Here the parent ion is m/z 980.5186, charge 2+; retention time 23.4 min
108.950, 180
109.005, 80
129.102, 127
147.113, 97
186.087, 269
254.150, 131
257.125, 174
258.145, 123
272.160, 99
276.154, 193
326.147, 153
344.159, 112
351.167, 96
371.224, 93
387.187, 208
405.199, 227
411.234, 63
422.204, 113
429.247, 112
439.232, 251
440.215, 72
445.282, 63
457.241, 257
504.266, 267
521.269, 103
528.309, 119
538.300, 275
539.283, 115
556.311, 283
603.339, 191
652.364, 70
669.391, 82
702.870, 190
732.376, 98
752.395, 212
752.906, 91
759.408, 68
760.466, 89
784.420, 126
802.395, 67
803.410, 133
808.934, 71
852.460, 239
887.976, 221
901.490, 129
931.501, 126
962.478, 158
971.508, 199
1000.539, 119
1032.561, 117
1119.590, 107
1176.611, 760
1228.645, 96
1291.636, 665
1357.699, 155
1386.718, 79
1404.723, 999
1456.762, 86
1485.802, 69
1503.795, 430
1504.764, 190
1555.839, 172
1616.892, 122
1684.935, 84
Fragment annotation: y1-H2O (129.102) | y1 (147.113) | b2 (186.087) | ASL-H2O internal (254.150) | b3 (257.125) | y2-H2O (258.145) | ASL internal (272.160) | y2 (276.154) | b4-H2O (326.147) | b4 (344.159) | y3-H2O (387.187) | y3 (405.199) | a5 (429.247) | b5-H2O (439.232) | b5-NH3 (440.215) | b5 (457.241) | y4 (504.266) | b6-H2O (538.300) | b6-NH3 (539.283) | b6 (556.311) | y5 (603.339) | b7-NH3 (652.364) | b7 (669.391) | y13++ (702.870) | y6 (732.376) | y14++ (752.395) | b8 (784.420) | y7 (803.410) | y15++ (808.934) | y16++ (852.460) | y17++ (887.976) | y8 (931.501) | prec-H2O++ (971.508) | y9 (1032.561) | y10 (1119.590) | y11 (1176.611) | b13 (1228.645) | y12 (1291.636) | b14 (1357.699) | y13-H2O (1386.718) | y13 (1404.723) | b15 (1456.762) | y14-H2O (1485.802) | y14 (1503.795) | b16 (1555.839) | y15 (1616.892)
Likeliest peptide: GQASLVLDGSTKAEVVEEK
Confidence in the match: almost certain
Calculated mass: 1959.0161 Da
Share of listed intensity explained: 83%
Protein: Peptidase M16 domain protein (Celly_2535, F0RIK8)
Protein positions: 454-472
Taxon: Cellulophaga lytica

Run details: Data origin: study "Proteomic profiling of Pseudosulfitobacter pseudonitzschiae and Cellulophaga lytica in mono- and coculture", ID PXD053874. Species in the dataset: Cellulophaga lytica and Pseudosulfitobacter pseudonitzschiae. Peptides were produced with trypsin as the protease. Tandem mass spectra were obtained on Orbitrap Exploris 480 by means of HCD fragmentation.